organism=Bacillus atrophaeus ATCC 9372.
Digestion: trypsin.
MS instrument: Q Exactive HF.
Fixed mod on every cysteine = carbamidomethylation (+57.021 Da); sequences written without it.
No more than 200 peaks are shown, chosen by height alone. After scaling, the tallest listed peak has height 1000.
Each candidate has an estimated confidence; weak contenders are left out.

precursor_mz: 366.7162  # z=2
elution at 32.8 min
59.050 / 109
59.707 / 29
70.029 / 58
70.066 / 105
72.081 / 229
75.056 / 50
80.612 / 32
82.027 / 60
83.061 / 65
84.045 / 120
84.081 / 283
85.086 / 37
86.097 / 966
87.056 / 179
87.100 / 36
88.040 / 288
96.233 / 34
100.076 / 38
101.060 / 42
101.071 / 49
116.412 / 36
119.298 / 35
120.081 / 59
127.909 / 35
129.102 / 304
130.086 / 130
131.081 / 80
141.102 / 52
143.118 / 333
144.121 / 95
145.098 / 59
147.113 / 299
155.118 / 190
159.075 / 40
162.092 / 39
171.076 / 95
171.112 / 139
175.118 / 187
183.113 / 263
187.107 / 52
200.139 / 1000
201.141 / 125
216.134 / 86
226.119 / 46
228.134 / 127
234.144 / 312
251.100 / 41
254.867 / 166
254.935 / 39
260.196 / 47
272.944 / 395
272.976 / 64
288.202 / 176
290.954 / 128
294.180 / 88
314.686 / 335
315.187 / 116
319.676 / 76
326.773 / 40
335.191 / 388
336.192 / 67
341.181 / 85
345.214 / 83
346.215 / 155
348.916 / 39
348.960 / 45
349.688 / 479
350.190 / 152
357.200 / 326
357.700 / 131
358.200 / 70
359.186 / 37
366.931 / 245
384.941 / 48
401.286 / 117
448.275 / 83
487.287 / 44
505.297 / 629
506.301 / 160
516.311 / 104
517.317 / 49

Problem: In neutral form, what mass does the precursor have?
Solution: 731.418 Da = 2 × (m/z − 1.00728).

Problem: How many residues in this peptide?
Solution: The peptide is 7 residues long.

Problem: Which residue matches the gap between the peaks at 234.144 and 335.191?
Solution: The observed gap, 101.047, agrees with the residue mass of threonine (T), 101.048.

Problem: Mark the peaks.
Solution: 84.081 is Imm-K-NH3, 85.086 is Imm-K-NH3 13C, 86.097 is Imm-L/I, 87.056 is a1, 87.100 is Imm-L/I 13C, 129.102 is y1-H2O, 130.086 is y1-NH3, 147.113 is y1, 200.139 is a2, 201.141 is a2 13C, 216.134 is y2-H2O, 228.134 is b2, 234.144 is y2, 335.191 is y3, 336.192 is y3 13C, 448.275 is y4, 487.287 is y5-H2O, 505.297 is y5, 506.301 is y5 13C

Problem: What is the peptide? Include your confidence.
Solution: NLGLTSK
Confidence in the match: firm

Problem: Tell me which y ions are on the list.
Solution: y1, y2, y3, y4 and y5.